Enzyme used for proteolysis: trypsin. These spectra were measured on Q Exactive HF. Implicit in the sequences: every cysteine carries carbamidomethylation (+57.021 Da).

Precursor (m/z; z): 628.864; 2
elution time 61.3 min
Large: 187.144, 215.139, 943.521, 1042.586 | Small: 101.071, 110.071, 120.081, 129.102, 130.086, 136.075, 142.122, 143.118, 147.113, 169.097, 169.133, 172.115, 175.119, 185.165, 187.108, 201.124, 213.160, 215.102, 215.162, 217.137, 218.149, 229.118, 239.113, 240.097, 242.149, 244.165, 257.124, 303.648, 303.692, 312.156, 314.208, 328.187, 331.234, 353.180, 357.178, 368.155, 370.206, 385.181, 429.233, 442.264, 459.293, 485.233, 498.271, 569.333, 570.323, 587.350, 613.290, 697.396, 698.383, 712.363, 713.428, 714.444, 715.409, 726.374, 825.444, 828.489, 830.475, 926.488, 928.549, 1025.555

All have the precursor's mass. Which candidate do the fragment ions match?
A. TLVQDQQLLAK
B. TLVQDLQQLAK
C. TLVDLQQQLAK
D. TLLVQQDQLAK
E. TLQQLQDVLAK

The answer is C. The b and y ion matches total 9 for A, 11 for B, 13 for C, 7 for D and 6 for E.

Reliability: very strong
Fragment matches:
| m/z | ion |
|---|---|
| 101.071 | Q immonium |
| 129.102 | y1-H2O |
| 130.086 | y1-NH3 |
| 147.113 | y1 |
| 185.165 | internal LV-CO |
| 187.108 | internal VD-CO |
| 187.144 | a2 |
| 201.124 | y2-NH3 |
| 213.160 | internal LV |
| 215.102 | internal VD |
| 215.139 | b2 |
| 218.149 | y2 |
| 229.118 | internal DL |
| 242.149 | internal LQ |
| 257.124 | internal QQ |
| 314.208 | b3 |
| 328.187 | internal LVD |
| 331.234 | y3 |
| 357.178 | internal DLQ |
| 370.206 | internal LQQ |
| 385.181 | internal QQQ |
| 429.233 | b4 |
| 442.264 | y4-NH3 |
| 459.293 | y4 |
| 485.233 | internal DLQQ |
| 569.333 | y10-H2O++ |
| 570.323 | y5-NH3 |
| 587.350 | y5 |
| 698.383 | y6-NH3 |
| 715.409 | y6 |
| 828.489 | y7 |
| 926.488 | b8 |
| 943.521 | y8 |
| 1025.555 | y9-NH3 |
| 1042.586 | y9 |